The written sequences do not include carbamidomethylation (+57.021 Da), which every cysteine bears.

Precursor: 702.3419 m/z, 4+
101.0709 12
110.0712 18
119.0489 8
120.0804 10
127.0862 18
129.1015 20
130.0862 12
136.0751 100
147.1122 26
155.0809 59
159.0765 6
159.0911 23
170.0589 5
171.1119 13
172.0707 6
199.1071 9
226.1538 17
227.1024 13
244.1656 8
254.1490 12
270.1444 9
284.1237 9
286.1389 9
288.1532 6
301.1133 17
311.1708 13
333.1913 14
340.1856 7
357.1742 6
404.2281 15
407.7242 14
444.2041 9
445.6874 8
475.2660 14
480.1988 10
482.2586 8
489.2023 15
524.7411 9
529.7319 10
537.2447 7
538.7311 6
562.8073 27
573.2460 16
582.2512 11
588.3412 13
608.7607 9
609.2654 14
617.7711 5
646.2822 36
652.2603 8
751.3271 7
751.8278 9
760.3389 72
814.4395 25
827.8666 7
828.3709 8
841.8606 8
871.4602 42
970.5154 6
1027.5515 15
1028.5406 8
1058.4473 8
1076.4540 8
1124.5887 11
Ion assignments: 147.1122 y1 +K; 333.1913 y2 +W; 404.2281 y3 +A; 475.2660 y4 +A; 588.3412 y5 +L; 814.4395 y7 +PE; 407.7242 y7²⁺; 871.4602 y8 +G; 970.5154 y9 +V; 1027.5515 y10 +G; 1124.5887 y11 +P; 562.8073 y11²⁺; 301.1133 b3 +DGQ; 537.2447 b5 +VH; 652.2603 b6 +D; 445.6874 b8²⁺ +TH; 489.2023 b9²⁺ +S; 1076.4540 b10 +V; 538.7311 b10²⁺; 582.2512 b11²⁺ +S; 617.7711 b12²⁺ +A; 646.2822 b13²⁺ +G; 760.3389 b15²⁺ +LD; 841.8606 b16²⁺ +Y; 129.1015 y1-H2O; 130.0862 y1-NH3; 480.1988 b9-H2O²⁺; 1058.4473 b10-H2O; 529.7319 b10-H2O²⁺; 573.2460 b11-H2O²⁺; 608.7607 b12-H2O²⁺; 609.2654 b12-NH3²⁺; 751.3271 b15-H2O²⁺; 751.8278 b15-NH3²⁺; 127.0862 PG-CO internal; 155.0809 PG internal; 159.0765 SA internal; 171.1119 GL internal; 199.1071 PE-CO internal; 227.1024 PE internal; 254.1490 PGV internal; 284.1237 GPE internal; 286.1389 GLD internal; 311.1708 PGVG internal; 340.1856 PEL internal; 357.1742 AGLD internal; 482.2586 PELAA internal; 101.0709 Imm-Q; 110.0712 Imm-H; 136.0751 Imm-Y; 159.0911 Imm-W
Matches:
1. DGQVHDTHSVSAGLDYPGVGPELAAWK - 99%
Theoretical neutral mass: 2805.3358 Da | Precursor error: +1.0 ppm | Explained intensity: 89% | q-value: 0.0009 | Protein match: Tryptophan synthase (DASC09_028090, A0AAV5QL85) | Precursor neutral mass: 2805.338 Da | Specificity: one end was not made by the enzyme | Order taken from the database: D1-Q3, V4-H5, T7-H8, L14-D15, P21-E22

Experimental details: Source species: Saccharomycopsis capsularis. Recorded for this sample: strain: CBS5638; material: cells; time: 3 days (vegetative growth); medium: YPD agar. Enzyme: trypsin. Spectra were acquired by HCD fragmentation; the instrument was Q Exactive.